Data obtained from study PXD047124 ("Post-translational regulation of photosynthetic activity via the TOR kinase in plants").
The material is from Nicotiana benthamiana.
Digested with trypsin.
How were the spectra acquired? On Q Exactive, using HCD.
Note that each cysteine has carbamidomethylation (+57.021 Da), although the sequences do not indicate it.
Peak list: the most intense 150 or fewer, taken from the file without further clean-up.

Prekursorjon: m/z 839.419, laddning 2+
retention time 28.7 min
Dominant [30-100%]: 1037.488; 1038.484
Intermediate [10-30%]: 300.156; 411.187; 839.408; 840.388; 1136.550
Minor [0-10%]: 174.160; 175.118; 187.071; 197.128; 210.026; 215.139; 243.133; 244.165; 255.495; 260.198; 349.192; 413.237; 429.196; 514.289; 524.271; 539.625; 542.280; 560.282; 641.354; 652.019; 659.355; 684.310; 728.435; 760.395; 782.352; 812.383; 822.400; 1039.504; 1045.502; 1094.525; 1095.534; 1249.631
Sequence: EGLELVPQQAYSSEK - 0.99
Formula: C73H116N18O27; Theoretical neutral mass: 1676.8257 Da; Matched intensity: 66%; Cleavages seen: 7 of 14; Precursor neutral mass: 1676.823 Da; Order taken from the database: E1-G2, P7-Q8, A10-K15
Fragment annotation: 684.31 [y(6)]; 812.38 [y(7)]; 1037.49 [y(9)]; 1136.55 [y(10)]; 1249.63 [y(11)]; 187.07 [b(2)]; 300.16 [b(3)]; 429.20 [b(4)]; 542.28 [b(5)]; 641.35 [b(6)]; 411.19 [b(4)-H2O]; 524.27 [b(5)-H2O]; 514.29 [a(5)]; 197.13 [VP internal]; 215.14 [LE-CO internal]; 243.13 [LE internal]; 413.24 [GLEL internal]; 1038.48 [y(9) M+1]